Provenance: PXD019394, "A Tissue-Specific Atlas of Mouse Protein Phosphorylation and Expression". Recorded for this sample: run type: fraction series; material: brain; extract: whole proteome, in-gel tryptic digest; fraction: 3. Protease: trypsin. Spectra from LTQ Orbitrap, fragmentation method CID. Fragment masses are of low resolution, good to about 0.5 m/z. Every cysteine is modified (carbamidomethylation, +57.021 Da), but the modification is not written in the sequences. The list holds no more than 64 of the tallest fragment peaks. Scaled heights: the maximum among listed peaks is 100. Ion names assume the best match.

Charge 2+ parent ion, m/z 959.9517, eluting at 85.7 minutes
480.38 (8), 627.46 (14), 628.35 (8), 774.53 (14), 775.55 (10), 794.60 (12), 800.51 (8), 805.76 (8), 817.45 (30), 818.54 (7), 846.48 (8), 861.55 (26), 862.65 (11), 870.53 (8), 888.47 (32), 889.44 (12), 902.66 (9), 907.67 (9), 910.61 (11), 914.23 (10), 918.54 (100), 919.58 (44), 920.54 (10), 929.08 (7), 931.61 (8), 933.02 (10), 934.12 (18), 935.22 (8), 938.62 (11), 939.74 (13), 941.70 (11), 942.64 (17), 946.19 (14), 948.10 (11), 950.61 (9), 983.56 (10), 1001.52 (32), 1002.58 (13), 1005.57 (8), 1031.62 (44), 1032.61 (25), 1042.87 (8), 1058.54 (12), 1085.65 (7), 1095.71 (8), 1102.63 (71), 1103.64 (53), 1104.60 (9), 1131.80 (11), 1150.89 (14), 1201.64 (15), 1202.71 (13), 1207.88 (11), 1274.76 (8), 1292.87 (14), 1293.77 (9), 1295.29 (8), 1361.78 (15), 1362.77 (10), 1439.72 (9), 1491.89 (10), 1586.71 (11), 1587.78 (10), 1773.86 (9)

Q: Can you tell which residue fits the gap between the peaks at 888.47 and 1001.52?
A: The residue matching the gap of 113.05 is leucine or isoleucine (L/I), residue mass 113.08.

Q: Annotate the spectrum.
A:
ion	m/z
y3 +FWK	480.38
y4 +F	627.46
y5 +F	774.53
y6 +S	861.55
y7 +G	918.54
y8 +L	1031.62
y9 +A	1102.63
y10 +V	1201.64
y11 +C	1361.78
b7	817.45
b8 +A	888.47
b9 +L	1001.52
b10 +G	1058.54
b13 +SFF	1439.72
b14 +F	1586.71
y9-NH3	1085.65
b7-NH3	800.51
b8-H2O	870.53
b9-H2O	983.56
b12-H2O	1274.76
b7 isotope	818.54
y6 isotope	862.65
b8 isotope	889.44
y7 isotope	919.58
b9 isotope	1002.58
y8 isotope	1032.61
y9 isotope	1103.64
y10 isotope	1202.71
y11 isotope	1362.77
b14 isotope	1587.78

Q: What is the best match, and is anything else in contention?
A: IGEEECVALGSFFFWK (very strong, 99%)

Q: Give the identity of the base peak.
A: It is y7 at m/z 918.54: the last 7 residues (GSFFFWK), charge 1+.

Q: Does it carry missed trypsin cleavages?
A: No site was missed.

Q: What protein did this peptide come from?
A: Rab3 GTPase-activating protein non-catalytic subunit (Rab3gap2, Q8BMG7), residues 727 to 742.

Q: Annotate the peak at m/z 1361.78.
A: That's y11 at m/z 1361.78, in other words the last 11 residues (CVALGSFFFWK), charge 1+.